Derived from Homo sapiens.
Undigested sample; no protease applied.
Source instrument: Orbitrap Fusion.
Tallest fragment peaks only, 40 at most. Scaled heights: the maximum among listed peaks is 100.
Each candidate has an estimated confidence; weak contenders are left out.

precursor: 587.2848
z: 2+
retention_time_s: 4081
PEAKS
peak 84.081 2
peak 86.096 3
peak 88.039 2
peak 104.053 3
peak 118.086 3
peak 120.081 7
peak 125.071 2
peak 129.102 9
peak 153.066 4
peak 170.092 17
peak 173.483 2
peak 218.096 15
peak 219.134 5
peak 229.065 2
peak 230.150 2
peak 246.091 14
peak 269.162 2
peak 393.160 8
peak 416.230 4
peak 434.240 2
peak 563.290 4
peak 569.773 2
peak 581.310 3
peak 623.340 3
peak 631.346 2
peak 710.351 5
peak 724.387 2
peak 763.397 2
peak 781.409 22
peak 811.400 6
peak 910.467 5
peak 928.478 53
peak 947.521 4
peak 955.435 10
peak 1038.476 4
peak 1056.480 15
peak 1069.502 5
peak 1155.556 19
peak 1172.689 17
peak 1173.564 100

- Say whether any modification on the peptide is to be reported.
  None to report.

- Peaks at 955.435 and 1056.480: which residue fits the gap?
  Gap: 101.045 | Match: threonine (T) | Residue mass: 101.048

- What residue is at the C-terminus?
  Valine, written V.

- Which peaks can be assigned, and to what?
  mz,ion
84.081,Imm-K-NH3
104.053,Imm-M
118.086,y1
120.081,Imm-F
218.096,a2
219.134,y2
229.065,b2-NH3
230.150,int TK
246.091,b2
393.160,b3
434.240,int FGTK
623.340,y5
724.387,y6
763.397,y7-H2O
781.409,y7
910.467,y8-H2O
928.478,y8
955.435,b8
1038.476,b9-H2O
1056.480,b9
1173.564,parent

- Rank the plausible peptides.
  NMFGTKFETV
Confidence: secure, 99%

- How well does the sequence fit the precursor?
  A theoretical m/z of 587.2841 puts the error at +1.2 ppm.

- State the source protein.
  55 kDa erythrocyte membrane protein (MPP1, Q00013), residues 357 to 366.

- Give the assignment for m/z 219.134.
  The peak at m/z 219.134 is assigned to y2, which represents the last 2 residues (TV), charge 1+.

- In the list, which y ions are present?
  y1, y2, y5, y6, y7 and y8.